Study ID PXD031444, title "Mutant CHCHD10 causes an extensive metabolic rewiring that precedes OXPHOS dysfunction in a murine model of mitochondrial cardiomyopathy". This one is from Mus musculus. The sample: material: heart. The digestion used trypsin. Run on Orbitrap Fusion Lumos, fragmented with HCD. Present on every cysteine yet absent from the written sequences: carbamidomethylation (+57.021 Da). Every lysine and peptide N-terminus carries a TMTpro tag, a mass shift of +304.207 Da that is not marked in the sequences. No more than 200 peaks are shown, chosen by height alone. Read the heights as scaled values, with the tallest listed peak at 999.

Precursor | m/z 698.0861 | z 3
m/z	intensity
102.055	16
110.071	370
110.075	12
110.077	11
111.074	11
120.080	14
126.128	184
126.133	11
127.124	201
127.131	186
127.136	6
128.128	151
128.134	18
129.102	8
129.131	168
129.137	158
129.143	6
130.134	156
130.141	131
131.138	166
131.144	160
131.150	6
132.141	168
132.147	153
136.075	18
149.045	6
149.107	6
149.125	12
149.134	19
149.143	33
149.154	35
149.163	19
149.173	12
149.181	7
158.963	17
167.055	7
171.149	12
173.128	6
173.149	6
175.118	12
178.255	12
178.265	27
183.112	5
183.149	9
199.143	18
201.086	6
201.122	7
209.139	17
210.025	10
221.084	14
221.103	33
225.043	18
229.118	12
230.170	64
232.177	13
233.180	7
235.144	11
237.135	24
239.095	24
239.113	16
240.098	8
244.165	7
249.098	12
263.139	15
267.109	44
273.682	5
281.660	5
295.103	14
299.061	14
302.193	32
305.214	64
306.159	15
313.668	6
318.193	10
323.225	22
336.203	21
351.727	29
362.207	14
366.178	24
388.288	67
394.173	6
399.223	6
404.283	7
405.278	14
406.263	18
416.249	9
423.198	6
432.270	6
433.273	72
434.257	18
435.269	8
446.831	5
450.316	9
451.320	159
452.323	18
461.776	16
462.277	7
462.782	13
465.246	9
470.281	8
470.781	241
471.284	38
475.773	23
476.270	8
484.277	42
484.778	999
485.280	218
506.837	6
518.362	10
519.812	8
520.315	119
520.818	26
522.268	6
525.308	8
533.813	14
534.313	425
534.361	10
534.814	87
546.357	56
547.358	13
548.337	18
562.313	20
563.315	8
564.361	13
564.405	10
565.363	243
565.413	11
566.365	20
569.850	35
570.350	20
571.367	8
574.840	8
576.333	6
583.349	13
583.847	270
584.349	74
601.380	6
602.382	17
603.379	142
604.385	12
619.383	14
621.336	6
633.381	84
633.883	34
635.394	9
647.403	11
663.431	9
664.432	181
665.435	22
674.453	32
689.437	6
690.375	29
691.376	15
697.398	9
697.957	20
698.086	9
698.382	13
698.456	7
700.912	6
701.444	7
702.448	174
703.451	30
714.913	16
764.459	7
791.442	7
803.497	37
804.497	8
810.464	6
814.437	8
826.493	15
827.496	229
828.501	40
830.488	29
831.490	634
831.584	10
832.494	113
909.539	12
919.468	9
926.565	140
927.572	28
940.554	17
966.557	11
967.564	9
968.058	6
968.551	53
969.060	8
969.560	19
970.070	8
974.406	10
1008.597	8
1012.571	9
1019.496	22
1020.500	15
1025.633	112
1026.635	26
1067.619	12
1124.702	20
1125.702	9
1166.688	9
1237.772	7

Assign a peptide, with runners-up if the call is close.
QIGVEHVVVYVNK (prob. 0.99)

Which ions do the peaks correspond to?
484.778 = b6++; 831.490 = b5; 534.313 = b7++; 110.071 = Imm-H; 583.847 = b8++; 565.363 = y2; 827.496 = y4; 485.280 = b6++ iso1; 127.124 = tag reporter; 127.131 = tag reporter; 126.128 = tag reporter; 664.432 = y3; 702.448 = b4; 132.141 = tag reporter; 129.131 = tag reporter; 131.138 = tag reporter; 131.144 = tag reporter; 451.320 = y1; 129.137 = tag reporter; 130.134 = tag reporter; 132.147 = tag reporter; 128.128 = tag reporter; 603.379 = b3; 926.565 = y5; 130.141 = tag reporter; 832.494 = b5 iso1; 1025.633 = y6; 534.814 = b7++ iso1; 633.381 = b9++; 584.349 = b8++ iso1; 433.273 = b1; 305.214 = whole tag; 546.357 = b2; 968.551 = b6; 267.109 = internal EH; 828.501 = y4 iso1; 803.497 = a5; 633.883 = b9++ iso1; 674.453 = a4; 703.451 = b4 iso1; 830.488 = y12++; 927.572 = y5 iso1; 1026.635 = y6 iso1; 366.178 = internal VEH; 237.135 = internal HV; 475.773 = b6-H2O++; 665.435 = y3 iso1; 336.203 = internal HVV; 566.365 = y2 iso1; 1124.702 = y7; 969.560 = b6 iso1; 128.134 = tag reporter; 452.323 = y1 iso1; 199.143 = internal VV; 136.075 = Imm-Y; 548.337 = y2-NH3; 209.139 = internal HV-CO; 940.554 = a6; 714.913 = b10++; 102.055 = Imm-E; 239.113 = internal EH-CO; 263.139 = internal VY; 362.207 = internal VVY; 405.278 = a1; 547.358 = b2 iso1; 909.539 = y5-NH3; 1067.619 = b7; 604.385 = b3 iso1; 229.118 = internal VE; 249.098 = internal EH-H2O; 171.149 = internal VV-CO; 647.403 = y3-NH3; 235.144 = internal VY-CO; 111.074 = Imm-H iso1; 126.133 = tag reporter; 518.362 = a2; 1166.688 = b8; 1125.702 = y7 iso1; 465.246 = internal VEHV; 698.086 = prec+++; 476.270 = b6-H2O++ iso1; 804.497 = a5 iso1; 1008.597 = y6-NH3; 525.308 = b7-H2O++; 435.269 = internal HVVV; 574.840 = b8-H2O++; 201.122 = internal VE-CO; 127.136 = tag reporter; 129.143 = tag reporter; 810.464 = y4-NH3; 399.223 = internal IGVE; 131.150 = tag reporter; 423.198 = internal GVEH

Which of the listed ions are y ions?
y1, y2, y3, y4, y5, y6, y7 and y12.

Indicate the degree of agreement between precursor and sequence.
With a calculated m/z of 698.0852, the error comes to +1.3 ppm.

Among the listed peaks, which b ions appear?
b1, b2, b3, b4, b5, b6, b7, b8, b9 and b10.